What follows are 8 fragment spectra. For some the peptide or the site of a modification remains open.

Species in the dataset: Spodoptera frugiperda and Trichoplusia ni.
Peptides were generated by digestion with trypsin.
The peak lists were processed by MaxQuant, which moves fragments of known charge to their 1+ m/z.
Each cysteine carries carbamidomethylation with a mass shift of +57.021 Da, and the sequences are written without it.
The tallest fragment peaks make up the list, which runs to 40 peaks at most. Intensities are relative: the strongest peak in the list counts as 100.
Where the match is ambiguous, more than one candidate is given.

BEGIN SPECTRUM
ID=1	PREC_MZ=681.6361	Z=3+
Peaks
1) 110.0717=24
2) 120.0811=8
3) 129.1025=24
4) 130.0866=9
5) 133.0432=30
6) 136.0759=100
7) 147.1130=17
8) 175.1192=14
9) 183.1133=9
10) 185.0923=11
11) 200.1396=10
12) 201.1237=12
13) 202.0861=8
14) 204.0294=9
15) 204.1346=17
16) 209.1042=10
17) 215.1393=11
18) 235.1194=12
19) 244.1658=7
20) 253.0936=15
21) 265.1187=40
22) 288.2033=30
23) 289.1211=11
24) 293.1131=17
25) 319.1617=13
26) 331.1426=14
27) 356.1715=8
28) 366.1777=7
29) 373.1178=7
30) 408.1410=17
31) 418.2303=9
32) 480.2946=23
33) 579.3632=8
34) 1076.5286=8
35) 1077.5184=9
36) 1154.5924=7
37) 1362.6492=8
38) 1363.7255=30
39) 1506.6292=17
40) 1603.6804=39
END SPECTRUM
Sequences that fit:
* YEDICPSTHN(+0.98)MDVPHVK (confidence 0.80)
Observed mass: 2041.886 Da
Peak assignments: 110.0717 immonium H; 129.1025 y1-H2O; 130.0866 y1-NH3; 133.0432 immonium C(cam); 136.0759 immonium Y; 147.1130 y1; 265.1187 a2; 293.1131 b2; 408.1410 b3; 480.2946 y4; 579.3632 y5; 1077.5184 y9; 1362.6492 y12

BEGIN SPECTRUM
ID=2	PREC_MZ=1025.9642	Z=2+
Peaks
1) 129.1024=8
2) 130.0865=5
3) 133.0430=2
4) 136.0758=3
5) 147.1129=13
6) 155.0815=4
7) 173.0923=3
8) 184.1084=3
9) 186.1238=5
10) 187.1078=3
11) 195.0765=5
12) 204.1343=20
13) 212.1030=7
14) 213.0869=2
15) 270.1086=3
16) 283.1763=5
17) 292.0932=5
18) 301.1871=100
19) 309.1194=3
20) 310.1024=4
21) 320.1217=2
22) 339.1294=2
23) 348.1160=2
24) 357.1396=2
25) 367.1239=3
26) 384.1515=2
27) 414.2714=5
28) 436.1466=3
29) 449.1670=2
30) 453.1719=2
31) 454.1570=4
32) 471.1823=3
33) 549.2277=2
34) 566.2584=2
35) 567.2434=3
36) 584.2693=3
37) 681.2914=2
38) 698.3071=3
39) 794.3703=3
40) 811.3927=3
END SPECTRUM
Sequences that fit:
* NPDGSLNLM(+15.99)TW(+31.99)ECAIPGK (confidence 0.85)
Cleavages seen: 10 of 17; Taxon: Spodoptera frugiperda; Observed mass: 2049.914 Da
Peak assignments: 129.1024 y1-H2O; 130.0865 y1-NH3; 133.0430 immonium C(cam); 147.1129 y1; 155.0815 int(PG); 184.1084 a2; 186.1238 y2-H2O; 187.1078 y2-NH3; 195.0765 b2-NH3; 204.1343 y2; 212.1030 b2; 213.0869 int(PD); 270.1086 int(PDG); 283.1763 y3-H2O; 301.1871 y3; 309.1194 b3-H2O; 310.1024 b3-NH3; 320.1217 int(TW(+31.99)); 357.1396 int(PDGS); 367.1239 b4-NH3; 384.1515 b4; 414.2714 y4; 449.1670 int(TW(+31.99)E); 453.1719 b5-H2O; 454.1570 b5-NH3; 471.1823 b5; 566.2584 b6-H2O; 567.2434 b6-NH3; 584.2693 b6; 698.3071 b7; 794.3703 b8-NH3; 811.3927 b8

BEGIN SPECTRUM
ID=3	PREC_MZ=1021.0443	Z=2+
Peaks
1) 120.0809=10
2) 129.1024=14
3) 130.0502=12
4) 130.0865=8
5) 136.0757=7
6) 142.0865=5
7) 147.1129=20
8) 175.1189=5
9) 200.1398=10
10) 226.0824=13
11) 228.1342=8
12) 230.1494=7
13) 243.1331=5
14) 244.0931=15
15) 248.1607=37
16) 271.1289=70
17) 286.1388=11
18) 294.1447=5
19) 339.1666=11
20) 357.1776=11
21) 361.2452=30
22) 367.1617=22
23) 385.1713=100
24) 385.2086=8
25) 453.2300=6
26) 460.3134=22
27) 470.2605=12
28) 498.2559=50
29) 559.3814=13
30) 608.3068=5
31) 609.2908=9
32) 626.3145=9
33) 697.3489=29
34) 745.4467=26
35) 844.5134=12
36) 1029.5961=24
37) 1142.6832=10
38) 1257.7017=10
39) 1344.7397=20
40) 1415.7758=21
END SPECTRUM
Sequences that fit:
* (+27.99)-LENLQASDLGQVGEVVITK (confidence 0.80)
Observed mass: 2040.074 Da
Peak assignments: 129.1024 y1-H2O; 130.0865 y1-NH3; 142.0865 b1; 147.1129 y1; 200.1398 int(NL-CO); 226.0824 int(EN-H2O); 228.1342 int(NL); 230.1494 y2-H2O; 243.1331 a2; 244.0931 int(EN); 248.1607 y2; 271.1289 b2; 286.1388 int(DLG); 357.1776 a3; 361.2452 y3; 367.1617 b3-H2O; 385.1713 b3; 385.2086 int(VGEV); 460.3134 y4; 470.2605 a4; 498.2559 b4; 559.3814 y5; 608.3068 b5-H2O; 609.2908 b5-NH3; 626.3145 b5; 697.3489 b6; 745.4467 y7; 844.5134 y8; 1029.5961 y10; 1142.6832 y11; 1257.7017 y12; 1344.7397 y13; 1415.7758 y14

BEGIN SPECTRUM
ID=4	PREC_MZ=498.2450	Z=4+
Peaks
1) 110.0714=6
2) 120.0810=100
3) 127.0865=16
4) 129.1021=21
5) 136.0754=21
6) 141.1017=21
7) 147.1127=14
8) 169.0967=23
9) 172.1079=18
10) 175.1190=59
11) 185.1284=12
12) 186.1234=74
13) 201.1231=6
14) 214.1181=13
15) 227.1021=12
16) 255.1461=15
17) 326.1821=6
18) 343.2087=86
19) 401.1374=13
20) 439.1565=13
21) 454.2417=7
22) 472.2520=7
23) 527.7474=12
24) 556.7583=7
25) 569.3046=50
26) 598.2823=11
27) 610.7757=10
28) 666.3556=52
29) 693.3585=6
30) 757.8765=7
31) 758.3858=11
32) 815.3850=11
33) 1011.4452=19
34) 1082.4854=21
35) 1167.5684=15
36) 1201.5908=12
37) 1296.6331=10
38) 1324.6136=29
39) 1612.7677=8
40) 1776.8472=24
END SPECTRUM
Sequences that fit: unknown
Observed mass: 1988.951 Da

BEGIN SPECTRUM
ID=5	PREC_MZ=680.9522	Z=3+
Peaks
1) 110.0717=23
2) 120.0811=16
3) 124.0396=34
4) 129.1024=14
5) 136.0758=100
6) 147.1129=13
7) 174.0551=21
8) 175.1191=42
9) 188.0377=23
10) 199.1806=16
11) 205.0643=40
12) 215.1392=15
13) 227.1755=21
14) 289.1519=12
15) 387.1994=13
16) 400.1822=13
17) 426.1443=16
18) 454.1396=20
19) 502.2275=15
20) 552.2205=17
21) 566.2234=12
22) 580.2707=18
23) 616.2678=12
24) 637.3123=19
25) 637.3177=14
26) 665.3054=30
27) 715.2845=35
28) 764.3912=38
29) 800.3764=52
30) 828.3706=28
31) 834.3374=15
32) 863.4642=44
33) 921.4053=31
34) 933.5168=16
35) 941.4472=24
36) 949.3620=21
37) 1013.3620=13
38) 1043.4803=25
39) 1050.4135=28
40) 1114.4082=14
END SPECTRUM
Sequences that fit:
* YPMEHGIVTDW(+31.99)NDM(+15.99)ER (confidence 0.40)
Observed mass: 2039.835 Da
Peak assignments: 110.0717 immonium H; 136.0758 immonium Y; 175.1191 y1; 387.1994 y3-CH4SO; 502.2275 y4-CH4SO; 552.2205 int(PMEHG); 566.2234 y4; 616.2678 y5-CH4SO; 665.3054 int(PMEHGI); 715.2845 b6; 800.3764 a7; 828.3706 b7; 834.3374 y6-CH4SO; 949.3620 y7-CH4SO; 1013.3620 y7; 1050.4135 y8-CH4SO; 1114.4082 y8

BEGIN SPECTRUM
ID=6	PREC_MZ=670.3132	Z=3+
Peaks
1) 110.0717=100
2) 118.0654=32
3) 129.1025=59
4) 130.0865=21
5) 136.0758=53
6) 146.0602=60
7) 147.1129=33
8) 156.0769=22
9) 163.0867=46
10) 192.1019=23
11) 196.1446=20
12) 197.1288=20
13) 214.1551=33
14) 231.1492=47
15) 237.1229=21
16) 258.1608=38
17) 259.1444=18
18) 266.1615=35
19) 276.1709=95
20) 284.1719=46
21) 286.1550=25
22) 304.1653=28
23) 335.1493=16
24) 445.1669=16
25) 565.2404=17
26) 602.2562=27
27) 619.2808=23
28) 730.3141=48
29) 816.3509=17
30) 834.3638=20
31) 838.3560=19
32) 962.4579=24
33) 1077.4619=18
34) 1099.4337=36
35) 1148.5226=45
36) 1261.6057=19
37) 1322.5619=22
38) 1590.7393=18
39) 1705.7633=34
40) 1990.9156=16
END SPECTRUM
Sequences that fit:
* W(+3.99)LDSNQLADKEEYEHK (confidence 0.85)
Cleavages seen: 8 of 15; Observed mass: 2007.918 Da
Peak assignments: 110.0717 immonium H; 129.1025 y1-H2O; 130.0865 y1-NH3; 136.0758 immonium Y; 147.1129 y1; 163.0867 a1; 266.1615 y2-H2O; 276.1709 a2; 284.1719 y2; 286.1550 b2-H2O; 304.1653 b2; 445.1669 int(DSNQ); 602.2562 b5-H2O; 730.3141 b6-H2O; 816.3509 y6-H2O; 834.3638 y6; 962.4579 y7; 1148.5226 y9; 1261.6057 y10; 1590.7393 y13; 1705.7633 y14

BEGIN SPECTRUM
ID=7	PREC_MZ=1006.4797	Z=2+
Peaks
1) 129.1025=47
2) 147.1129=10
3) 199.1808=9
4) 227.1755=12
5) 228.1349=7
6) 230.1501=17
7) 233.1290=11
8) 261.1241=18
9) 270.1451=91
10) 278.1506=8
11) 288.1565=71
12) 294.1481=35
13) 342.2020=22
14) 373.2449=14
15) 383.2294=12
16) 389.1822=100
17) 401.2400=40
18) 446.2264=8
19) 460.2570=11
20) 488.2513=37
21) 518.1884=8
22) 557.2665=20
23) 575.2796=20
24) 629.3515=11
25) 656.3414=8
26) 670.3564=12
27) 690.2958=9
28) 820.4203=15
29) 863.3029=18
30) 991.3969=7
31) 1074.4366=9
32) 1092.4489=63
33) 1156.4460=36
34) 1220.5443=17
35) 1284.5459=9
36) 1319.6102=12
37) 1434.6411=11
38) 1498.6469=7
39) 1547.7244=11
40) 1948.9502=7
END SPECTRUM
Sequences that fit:
* SSIILDVKPW(+3.99)DDETDM(+15.99)K (confidence 0.55)
* SSILLDVKPW(+3.99)DDETDM(+15.99)K (confidence 0.30)
Mass alone cannot separate the I and L versions.
Observed mass: 2010.945 Da
Peak assignments, assuming the first: 129.1025 y1-H2O; 147.1129 y1; 230.1501 y2-CH4SO; 270.1451 b3-H2O; 288.1565 b3; 294.1481 y2; 342.2020 int(ILD); 373.2449 a4; 383.2294 b4-H2O; 401.2400 b4; 446.2264 y4-CH4SO; 518.1884 int(PW(+3.99)DD); 629.3515 b6; 690.2958 y6-CH4SO; 1092.4489 y9-CH4SO; 1156.4460 y9; 1220.5443 y10-CH4SO; 1284.5459 y10; 1319.6102 y11-CH4SO; 1434.6411 y12-CH4SO; 1498.6469 y12; 1547.7244 y13-CH4SO

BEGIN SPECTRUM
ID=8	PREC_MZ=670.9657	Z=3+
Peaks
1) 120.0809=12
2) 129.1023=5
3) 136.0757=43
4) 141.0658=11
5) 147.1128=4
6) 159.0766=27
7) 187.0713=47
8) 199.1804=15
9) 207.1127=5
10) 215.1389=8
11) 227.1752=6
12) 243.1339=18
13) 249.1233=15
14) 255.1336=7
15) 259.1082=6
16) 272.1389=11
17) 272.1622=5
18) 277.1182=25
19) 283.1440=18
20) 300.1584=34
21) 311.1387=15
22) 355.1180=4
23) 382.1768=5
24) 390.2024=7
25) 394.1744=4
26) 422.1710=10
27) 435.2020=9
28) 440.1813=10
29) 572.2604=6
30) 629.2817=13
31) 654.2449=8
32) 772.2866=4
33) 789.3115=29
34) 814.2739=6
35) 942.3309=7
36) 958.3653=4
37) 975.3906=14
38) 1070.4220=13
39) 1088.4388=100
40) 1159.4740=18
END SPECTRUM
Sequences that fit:
* DALIEFYAP(+15.99)WCGHCQK (confidence 0.70)
* DALIEFYAPW(+15.99)CGHCQK (confidence 0.05)
The fragments leave the site open.
Observed mass: 2009.875 Da
Peak assignments, assuming the first: 120.0809 immonium F; 129.1023 y1-H2O; 136.0757 immonium Y; 147.1128 y1; 159.0766 a2; 187.0713 b2; 199.1804 int(LI-CO); 215.1389 int(IE-CO); 227.1752 int(LI); 243.1339 int(IE); 249.1233 int(EF-CO); 259.1082 int(EF-H2O); 272.1622 a3; 277.1182 int(EF); 283.1440 int(FY-CO); 300.1584 b3; 311.1387 int(FY); 355.1180 int(CGH); 382.1768 int(FYA); 390.2024 int(IEF); 422.1710 int(EFY-H2O); 435.2020 y3; 440.1813 int(EFY); 572.2604 y4; 629.2817 y5; 654.2449 int(P(+15.99)WCGH); 772.2866 y6-NH3; 789.3115 y6; 814.2739 int(P(+15.99)WCGHC); 958.3653 y7-NH3; 975.3906 y7; 1088.4388 y8; 1159.4740 y9